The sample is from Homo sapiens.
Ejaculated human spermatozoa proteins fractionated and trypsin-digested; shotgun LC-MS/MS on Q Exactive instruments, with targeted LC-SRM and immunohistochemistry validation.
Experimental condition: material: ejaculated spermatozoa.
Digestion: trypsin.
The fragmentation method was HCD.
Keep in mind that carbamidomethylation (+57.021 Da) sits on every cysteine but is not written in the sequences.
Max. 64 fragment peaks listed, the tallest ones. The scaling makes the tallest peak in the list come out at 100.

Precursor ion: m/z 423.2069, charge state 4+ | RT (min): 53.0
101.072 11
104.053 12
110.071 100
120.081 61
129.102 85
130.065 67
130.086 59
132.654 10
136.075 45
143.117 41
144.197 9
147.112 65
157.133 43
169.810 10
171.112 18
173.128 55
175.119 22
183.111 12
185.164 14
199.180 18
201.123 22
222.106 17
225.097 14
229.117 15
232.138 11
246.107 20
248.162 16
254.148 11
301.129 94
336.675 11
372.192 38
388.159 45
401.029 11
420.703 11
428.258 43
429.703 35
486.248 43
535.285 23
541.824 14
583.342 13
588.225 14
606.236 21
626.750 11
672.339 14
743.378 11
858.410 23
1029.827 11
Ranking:
1) YHSMSLLDAHTWTK, 90%
Explained intensity: 65%
Order taken from the database: Y1-H2, M4-S5, T11-W12
Interpreted peaks:
101.072 11 none
104.053 12 imm. M
110.071 100 imm. H
120.081 61 none
129.102 85 y1-H2O
130.065 67 none
130.086 59 y1-NH3
132.654 10 none
136.075 45 imm. Y
143.117 41 none
144.197 9 none
147.112 65 y1
157.133 43 none
169.810 10 none
171.112 18 none
173.128 55 internal-SL-CO
175.119 22 none
183.111 12 internal-SL-H2O
185.164 14 none
199.180 18 none
201.123 22 internal-SL
222.106 17 none
225.097 14 internal-HS
229.117 15 internal-LD
232.138 11 none
246.107 20 none
248.162 16 y2
254.148 11 none
301.129 94 b2
336.675 11 y5++
372.192 38 y6++
388.159 45 b3
401.029 11 none
420.703 11 y7-H2O++
428.258 43 none
429.703 35 y7++
486.248 43 y8++
535.285 23 y4
541.824 14 none
583.342 13 none
588.225 14 b5-H2O
606.236 21 b5
626.750 11 none
672.339 14 y5
743.378 11 y6
858.410 23 y7
1029.827 11 none